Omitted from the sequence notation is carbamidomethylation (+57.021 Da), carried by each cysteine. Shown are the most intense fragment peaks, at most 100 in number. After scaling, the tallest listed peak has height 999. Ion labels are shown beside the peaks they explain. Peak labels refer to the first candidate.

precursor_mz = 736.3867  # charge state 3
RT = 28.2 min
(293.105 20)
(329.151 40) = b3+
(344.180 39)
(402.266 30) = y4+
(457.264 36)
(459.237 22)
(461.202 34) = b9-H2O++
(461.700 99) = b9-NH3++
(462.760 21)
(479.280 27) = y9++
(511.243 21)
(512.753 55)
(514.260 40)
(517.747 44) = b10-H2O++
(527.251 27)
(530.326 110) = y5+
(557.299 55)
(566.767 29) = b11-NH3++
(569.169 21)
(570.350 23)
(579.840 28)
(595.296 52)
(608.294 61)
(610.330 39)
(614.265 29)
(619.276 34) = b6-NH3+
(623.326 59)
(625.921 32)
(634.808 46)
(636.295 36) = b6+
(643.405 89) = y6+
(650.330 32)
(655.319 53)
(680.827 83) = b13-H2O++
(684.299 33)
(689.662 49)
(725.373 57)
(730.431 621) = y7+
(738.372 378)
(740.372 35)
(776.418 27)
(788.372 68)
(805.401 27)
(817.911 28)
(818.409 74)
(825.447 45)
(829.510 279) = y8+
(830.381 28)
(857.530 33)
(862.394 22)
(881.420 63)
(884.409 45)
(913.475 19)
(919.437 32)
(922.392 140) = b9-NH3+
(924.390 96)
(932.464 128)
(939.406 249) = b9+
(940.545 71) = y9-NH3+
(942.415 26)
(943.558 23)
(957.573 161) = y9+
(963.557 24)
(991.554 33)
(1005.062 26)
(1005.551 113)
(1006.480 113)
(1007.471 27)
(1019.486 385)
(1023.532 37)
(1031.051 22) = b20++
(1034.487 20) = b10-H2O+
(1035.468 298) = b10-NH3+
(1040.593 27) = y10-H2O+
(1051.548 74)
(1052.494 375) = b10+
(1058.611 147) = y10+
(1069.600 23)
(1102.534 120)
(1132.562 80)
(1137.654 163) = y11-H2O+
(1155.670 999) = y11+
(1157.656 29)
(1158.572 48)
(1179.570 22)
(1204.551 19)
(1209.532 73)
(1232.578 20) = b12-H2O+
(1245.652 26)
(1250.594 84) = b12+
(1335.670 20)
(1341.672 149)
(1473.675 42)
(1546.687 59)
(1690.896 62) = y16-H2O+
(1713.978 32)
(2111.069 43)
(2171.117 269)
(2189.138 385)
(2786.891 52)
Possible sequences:
- QAEAVHTSDIPTQVSLQAAIK (99%)
Modifications: none
Elemental formula: C95H159N27O33
Calculated mass: 2206.1594 Da
Error: -9.5 ppm
Explained intensity: 50%
Bond coverage: 12 of 20
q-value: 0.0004
From protein: Superoxide dismutase (PDIGIT_LOCUS9213, A0A9W4UK25)
Protein's organism: Periconia digitata
Residues the ladder does not order: Q1-E3, A4-H6, T7-D9, A18-I20

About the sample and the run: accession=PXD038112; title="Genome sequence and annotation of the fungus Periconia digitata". Species: Periconia digitata. Sample conditions: strain: Y3 (CNCM I-4278); material: mycelium. The proteins were cleaved with trypsin. The peptides were measured on timsTOF Pro.